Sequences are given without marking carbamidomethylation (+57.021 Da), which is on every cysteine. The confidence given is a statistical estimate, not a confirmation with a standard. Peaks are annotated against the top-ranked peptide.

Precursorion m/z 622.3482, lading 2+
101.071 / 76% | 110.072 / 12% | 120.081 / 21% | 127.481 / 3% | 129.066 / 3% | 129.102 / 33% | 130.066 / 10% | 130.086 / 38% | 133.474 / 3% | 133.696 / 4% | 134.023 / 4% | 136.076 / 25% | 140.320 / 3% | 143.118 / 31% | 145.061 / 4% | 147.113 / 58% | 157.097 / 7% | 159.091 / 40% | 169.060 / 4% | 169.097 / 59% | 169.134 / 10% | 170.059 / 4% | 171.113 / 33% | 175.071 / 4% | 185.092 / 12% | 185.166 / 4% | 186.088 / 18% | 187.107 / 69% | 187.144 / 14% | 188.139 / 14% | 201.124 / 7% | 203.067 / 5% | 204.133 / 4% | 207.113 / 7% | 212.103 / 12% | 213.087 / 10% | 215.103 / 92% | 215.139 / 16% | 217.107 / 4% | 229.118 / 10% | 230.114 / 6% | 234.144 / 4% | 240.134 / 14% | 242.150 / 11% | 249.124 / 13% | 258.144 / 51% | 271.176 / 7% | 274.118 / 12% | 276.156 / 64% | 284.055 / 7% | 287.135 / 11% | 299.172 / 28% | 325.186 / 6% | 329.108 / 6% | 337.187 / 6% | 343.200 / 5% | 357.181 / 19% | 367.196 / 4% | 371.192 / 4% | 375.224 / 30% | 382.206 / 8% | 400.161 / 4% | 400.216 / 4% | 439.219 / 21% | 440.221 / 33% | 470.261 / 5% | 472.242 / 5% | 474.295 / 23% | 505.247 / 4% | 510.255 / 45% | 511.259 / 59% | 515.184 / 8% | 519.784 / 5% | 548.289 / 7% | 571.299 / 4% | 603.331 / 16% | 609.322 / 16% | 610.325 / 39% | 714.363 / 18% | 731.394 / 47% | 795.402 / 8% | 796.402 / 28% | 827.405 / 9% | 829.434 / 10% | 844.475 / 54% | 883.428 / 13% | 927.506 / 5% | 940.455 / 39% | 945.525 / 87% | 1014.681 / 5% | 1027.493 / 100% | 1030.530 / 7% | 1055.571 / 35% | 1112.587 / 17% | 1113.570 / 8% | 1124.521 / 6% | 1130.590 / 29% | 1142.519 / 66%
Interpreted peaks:
y1	147.113
y2	276.156
y3	375.224
y4	474.295
y5	603.331
y6	731.394
y7	844.475
y8	945.525
b2	171.113
b3	299.172
b4	400.216
y1-H2O	129.102
y1-NH3	130.086
y2-H2O	258.144
y6-NH3	714.363
y8-H2O	927.506
y9-H2O	1055.571
y10-H2O	1112.587
y10-NH3	1113.570
b4-H2O	382.206
a2	143.118
a3	271.176
internal GQT	287.135
internal QTL-H2O	325.186
internal QTL	343.200
internal LQE	371.192
internal LQEV	470.261
internal TLQE	472.242
imm Q	101.071
Possible peptides:
1. LGQTLQEVVEK, secure, 99%
PTMs: none; Molecular formula: C54H94N14O19; Precursor mass error: -0.1 ppm; Explained intensity: 40%; From protein: Apolipoprotein Bb, tandem duplicate 1 isoform X1 (apobb.1, A0A8M2B7H0); Protein's organism: Danio rerio

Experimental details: Material from Danio rerio was analysed. Conditions of this sample: material: larval heads. Digestion: trypsin. Spectrometer: Q Exactive. Fragments with a clear isotope pattern were recalculated as singly charged ions.